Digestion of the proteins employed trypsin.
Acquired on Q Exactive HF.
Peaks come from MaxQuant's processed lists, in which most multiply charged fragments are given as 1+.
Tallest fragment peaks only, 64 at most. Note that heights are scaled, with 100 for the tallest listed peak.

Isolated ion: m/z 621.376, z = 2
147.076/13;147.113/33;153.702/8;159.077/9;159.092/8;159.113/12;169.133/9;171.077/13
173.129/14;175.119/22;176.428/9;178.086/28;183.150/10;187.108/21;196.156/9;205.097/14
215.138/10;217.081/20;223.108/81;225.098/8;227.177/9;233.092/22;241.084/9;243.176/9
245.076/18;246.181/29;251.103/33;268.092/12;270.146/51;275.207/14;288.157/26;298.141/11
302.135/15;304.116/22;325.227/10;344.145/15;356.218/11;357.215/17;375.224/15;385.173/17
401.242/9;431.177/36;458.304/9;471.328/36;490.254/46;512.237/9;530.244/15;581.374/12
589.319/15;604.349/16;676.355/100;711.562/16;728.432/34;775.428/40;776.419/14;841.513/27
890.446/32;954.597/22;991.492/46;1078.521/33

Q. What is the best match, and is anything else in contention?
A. SSLLIEQPVKK 99%

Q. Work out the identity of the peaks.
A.
b(3)-H2O	270.146
y(4)	471.328
y(6)	728.432
y(1)	147.113
y(7)	841.513
b(3)	288.157
y(8)	954.597
y(2)	275.207
a(2)	147.076
int LIE	356.218
b(4)	401.242

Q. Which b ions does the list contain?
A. b3 and b4.

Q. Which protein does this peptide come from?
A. Polyhomeotic-like protein 3 (PHC3, Q8NDX5), residues 723 to 733.

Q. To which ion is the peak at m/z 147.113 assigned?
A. Peak at m/z 147.113, assigned y(1): the last residue (K), charge 1+.